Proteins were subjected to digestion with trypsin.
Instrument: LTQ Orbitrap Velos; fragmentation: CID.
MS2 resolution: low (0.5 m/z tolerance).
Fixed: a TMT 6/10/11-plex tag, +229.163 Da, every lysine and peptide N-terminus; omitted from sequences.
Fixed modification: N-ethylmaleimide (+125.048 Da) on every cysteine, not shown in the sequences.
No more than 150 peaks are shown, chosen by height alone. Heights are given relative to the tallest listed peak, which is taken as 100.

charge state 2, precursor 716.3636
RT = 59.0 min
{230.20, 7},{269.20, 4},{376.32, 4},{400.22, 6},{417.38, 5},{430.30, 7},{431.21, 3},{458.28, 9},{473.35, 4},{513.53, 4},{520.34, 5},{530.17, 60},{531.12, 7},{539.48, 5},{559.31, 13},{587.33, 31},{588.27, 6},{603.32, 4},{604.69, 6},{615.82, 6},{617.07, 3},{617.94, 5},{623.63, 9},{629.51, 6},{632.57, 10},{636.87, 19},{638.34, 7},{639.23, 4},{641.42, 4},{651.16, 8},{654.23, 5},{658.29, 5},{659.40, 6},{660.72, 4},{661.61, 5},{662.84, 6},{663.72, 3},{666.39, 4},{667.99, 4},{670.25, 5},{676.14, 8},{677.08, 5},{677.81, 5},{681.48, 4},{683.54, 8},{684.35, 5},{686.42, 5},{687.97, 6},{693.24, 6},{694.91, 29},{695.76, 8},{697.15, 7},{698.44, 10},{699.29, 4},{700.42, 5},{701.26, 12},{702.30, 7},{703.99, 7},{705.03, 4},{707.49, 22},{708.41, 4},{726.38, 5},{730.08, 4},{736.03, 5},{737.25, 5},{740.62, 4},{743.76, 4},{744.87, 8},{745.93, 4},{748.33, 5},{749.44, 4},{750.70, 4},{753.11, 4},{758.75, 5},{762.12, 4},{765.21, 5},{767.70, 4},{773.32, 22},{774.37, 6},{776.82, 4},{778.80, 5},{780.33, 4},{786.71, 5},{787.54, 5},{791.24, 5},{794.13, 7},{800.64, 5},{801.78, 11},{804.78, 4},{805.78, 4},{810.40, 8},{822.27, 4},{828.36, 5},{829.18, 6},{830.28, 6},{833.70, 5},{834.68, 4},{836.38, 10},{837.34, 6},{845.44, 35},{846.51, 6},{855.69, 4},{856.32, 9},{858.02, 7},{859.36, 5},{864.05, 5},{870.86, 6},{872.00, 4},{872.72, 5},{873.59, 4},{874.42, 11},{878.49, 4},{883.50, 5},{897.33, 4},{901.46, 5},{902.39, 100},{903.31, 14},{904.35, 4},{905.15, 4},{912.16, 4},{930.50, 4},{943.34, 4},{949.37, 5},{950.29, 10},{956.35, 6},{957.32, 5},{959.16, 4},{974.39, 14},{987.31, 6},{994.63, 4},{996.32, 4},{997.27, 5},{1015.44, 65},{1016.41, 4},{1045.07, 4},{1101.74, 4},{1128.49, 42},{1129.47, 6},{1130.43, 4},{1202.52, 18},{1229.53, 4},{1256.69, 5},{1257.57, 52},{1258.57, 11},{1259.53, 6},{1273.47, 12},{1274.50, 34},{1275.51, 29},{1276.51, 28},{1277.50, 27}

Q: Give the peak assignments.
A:
* 530.17 = y4
* 659.40 = y5
* 845.44 = y6
* 974.39 = y7
* 458.28 = b1
* 587.33 = b2
* 773.32 = b3
* 902.39 = b4
* 1015.44 = b5
* 1128.49 = b6
* 1257.57 = b7
* 400.22 = y3-NH3
* 828.36 = y6-NH3
* 430.30 = a1
* 559.31 = a2
* 707.49 = precursor-H2O 2+
* 531.12 = y4 iso1
* 588.27 = b2 iso1
* 774.37 = b3 iso1
* 846.51 = y6 iso1
* 903.31 = b4 iso1
* 1016.41 = b5 iso1
* 1129.47 = b6 iso1
* 1258.57 = b7 iso1

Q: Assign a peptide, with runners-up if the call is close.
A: CEWELLER (prob. 99%)